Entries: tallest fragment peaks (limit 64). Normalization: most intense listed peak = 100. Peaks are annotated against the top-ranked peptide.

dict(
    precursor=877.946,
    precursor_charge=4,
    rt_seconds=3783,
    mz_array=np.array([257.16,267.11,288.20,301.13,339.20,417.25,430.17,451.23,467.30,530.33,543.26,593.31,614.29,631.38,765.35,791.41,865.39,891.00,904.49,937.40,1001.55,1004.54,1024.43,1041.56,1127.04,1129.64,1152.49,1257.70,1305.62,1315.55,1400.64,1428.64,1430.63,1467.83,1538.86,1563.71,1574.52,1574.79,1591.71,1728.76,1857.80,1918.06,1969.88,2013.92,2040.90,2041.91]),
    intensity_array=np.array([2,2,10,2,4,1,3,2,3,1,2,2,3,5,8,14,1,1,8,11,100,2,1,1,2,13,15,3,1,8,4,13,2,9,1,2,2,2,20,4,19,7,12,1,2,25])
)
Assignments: 257.16 internal QK; 267.11 internal HE; 288.20 y2+; 301.13 internal YH; 339.20 internal PIQ; 417.25 y3+; 430.17 internal YHE; 451.23 internal HEIA; 467.30 internal PIQK; 530.33 y4+; 543.26 internal IYHE; 593.31 b5+; 631.38 y5+; 765.35 b7+; 791.41 y6+; 891.00 y15++; 904.49 y7+; 937.40 b9+; 1001.55 y8+; 1024.43 b10+; 1129.64 y9+; 1152.49 b11+; 1257.70 y10+; 1315.55 b12+; 1400.64 a13+; 1428.64 b13+; 1467.83 y12+; 1538.86 y13+; 1563.71 a14+; 1591.71 b14+; 1728.76 b15+; 1857.80 b16+; 1918.06 y16+; 2013.92 a18+; 2041.91 b18+
Peptide call: (-17.03)-QPIRDGDGDSQYIYHEIAPIQKPLC(+57.02)TLEIR
Posterior probability: 0.99
Mods: cyclisation to pyroglutamate on the N-terminus and carbamidomethylation on C25
Chemical formula: C155H242N42O49S
Intensity explained: 91%
Backbone bonds with an ion: 21 of 29
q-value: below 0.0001
Neutral mass: 3507.755 Da
Order taken from the database: Q1-D5, G6-D7, G8-D9, P19-I20, I29-R30

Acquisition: Organism: Schistosoma mansoni. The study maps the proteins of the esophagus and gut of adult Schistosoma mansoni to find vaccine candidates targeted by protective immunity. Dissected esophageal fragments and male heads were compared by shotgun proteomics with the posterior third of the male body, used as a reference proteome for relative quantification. Experimental condition: material: esophageal fragment; time: adult, 45 days after mouse infection. Cleavage enzyme: trypsin.